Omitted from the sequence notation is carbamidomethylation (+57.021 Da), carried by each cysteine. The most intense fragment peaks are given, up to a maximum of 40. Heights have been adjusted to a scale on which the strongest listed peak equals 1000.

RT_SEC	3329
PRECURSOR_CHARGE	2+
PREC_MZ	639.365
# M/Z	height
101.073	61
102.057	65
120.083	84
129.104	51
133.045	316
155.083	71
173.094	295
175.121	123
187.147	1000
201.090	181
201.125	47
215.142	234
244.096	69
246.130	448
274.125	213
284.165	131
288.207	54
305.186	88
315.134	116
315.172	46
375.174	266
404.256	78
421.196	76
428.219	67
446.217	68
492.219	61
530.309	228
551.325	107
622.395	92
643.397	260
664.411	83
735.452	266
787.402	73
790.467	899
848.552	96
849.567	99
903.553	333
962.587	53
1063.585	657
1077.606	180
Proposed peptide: TICIFINQIR
Confidence in the match: 99%
Mods: only the fixed ones | Calculated mass: 1276.6962 Da | Protein match: Protein RecA (recA, A0AAW9JZW8) | Location: 186-195 | Species: Carnobacterium maltaromaticum | Stretches of unproven order: T1-I2, N7-Q8
Explained peaks: 175.121 -> y1+ | 288.207 -> y2+ | 530.309 -> y4+ | 643.397 -> y5+ | 790.467 -> y6+ | 903.553 -> y7+ | 1063.585 -> y8+ | 215.142 -> b2+ | 375.174 -> b3+ | 187.147 -> a2+ | 246.130 -> int(IC-CO) | 274.125 -> int(IC) | 421.196 -> int(CIF) | 101.073 -> Q immonium | 120.083 -> F immonium | 133.045 -> C(cam) immonium

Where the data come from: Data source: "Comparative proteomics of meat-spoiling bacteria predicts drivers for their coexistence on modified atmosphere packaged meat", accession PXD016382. Conditions of this sample: material: bacterial cells; medium: meat simulation medium; time: exponential growth phase. Digested with trypsin. Instrument: Q Exactive HF-X, HCD.